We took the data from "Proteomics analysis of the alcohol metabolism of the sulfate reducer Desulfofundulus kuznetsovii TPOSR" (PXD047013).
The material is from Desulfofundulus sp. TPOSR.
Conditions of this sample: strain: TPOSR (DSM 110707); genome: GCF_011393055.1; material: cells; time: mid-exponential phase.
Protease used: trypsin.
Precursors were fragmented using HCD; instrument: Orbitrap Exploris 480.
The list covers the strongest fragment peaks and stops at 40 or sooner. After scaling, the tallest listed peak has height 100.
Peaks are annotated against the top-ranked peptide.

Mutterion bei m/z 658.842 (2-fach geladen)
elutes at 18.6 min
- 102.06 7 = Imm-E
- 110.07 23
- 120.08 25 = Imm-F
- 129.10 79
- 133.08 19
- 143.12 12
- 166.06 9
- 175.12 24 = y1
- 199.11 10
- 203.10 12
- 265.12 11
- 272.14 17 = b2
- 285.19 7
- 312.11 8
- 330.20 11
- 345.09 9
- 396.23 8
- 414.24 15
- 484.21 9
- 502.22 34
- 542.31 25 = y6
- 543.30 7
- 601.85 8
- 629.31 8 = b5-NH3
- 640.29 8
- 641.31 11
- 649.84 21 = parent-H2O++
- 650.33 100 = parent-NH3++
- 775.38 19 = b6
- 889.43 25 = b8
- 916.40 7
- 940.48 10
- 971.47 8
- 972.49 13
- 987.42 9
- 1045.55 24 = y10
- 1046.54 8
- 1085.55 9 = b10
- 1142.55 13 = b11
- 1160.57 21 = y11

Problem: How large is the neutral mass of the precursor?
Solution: That works out to 1315.669 Da: (m/z − 1.00728) × 2.

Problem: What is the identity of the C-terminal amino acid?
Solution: Arginine [R].

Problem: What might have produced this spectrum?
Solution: RDFLNEGGPVGR
Reliability: 99%

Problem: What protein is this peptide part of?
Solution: TIGR00255 family protein (SAMN02745219_00478, A0A1M6BQM2, Desulfofundulus thermosubterraneus), residues 234 to 245.

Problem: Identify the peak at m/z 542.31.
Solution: The signal at m/z 542.31 is annotated y6: the last 6 residues (GGPVGR), charge 1+.

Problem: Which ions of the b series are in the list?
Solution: b2, b6, b8, b10 and b11.